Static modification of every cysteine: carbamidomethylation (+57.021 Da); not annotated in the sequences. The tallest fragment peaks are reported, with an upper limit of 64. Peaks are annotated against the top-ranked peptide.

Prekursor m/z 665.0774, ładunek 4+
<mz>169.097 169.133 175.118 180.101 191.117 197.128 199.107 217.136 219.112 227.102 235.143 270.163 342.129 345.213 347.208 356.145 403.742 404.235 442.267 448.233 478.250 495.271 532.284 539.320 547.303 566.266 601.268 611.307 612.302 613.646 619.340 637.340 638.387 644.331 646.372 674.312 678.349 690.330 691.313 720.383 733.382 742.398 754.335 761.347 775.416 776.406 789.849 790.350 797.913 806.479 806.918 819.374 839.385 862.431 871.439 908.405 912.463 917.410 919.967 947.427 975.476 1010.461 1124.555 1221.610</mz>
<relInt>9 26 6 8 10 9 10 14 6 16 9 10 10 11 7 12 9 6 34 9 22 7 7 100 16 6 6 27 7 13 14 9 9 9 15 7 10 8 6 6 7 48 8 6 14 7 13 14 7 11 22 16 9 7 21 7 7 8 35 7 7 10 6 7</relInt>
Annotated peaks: none
ID: unidentified
Neutral mass: 2656.280 Da

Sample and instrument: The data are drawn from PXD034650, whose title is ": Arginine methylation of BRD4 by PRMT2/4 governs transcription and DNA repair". The sample material stems from Homo sapiens. Recorded for this sample: strain: HEK293T; material: Myc-BRD4 immunoprecipitate gel band; genotype: overexpression of Myc-BRD4. Proteins were subjected to digestion with trypsin. Instrument and fragmentation method: Orbitrap Fusion Lumos, HCD.